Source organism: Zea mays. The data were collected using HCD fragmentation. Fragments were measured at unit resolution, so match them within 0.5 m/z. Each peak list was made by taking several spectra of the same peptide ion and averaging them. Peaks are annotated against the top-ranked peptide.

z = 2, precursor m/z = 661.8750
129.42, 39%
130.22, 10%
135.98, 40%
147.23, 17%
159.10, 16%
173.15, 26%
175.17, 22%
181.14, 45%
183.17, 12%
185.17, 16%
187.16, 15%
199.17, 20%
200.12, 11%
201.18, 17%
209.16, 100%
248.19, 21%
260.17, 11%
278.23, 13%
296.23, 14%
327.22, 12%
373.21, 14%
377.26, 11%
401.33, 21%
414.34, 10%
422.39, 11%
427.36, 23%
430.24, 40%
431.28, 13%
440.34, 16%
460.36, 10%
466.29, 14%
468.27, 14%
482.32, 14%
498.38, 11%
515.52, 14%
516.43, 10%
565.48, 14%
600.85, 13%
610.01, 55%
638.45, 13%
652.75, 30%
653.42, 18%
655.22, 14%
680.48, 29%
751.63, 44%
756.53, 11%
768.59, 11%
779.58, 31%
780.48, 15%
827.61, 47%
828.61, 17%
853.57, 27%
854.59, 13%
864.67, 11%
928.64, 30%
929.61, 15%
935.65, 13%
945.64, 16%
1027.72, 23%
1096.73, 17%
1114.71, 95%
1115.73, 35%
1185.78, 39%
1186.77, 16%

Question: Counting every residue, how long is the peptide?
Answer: 12 residues long.

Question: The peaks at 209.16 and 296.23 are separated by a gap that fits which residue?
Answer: The residue mass of serine (S) is 87.03, which matches the gap of 87.07.

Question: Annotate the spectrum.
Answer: y1 (175.17), a2 (181.14), b2 (209.16), b3-H2O (278.23), b3 (296.23), b4-H2O (377.26), y3 (401.33), y7(2+) (414.34), a5 (468.27), y4-H2O (498.38), y4 (516.43), prec-H2O(2+) (652.75), y7 (827.61), y7 M+1 (828.61), y8 (928.64), y8 M+1 (929.61), y9 (1027.72), y10-H2O (1096.73), y10 (1114.71), y10 M+1 (1115.73), y11 (1185.78), y11 M+1 (1186.77)

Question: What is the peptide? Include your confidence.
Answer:
  HASVTPTLDIIR - almost certain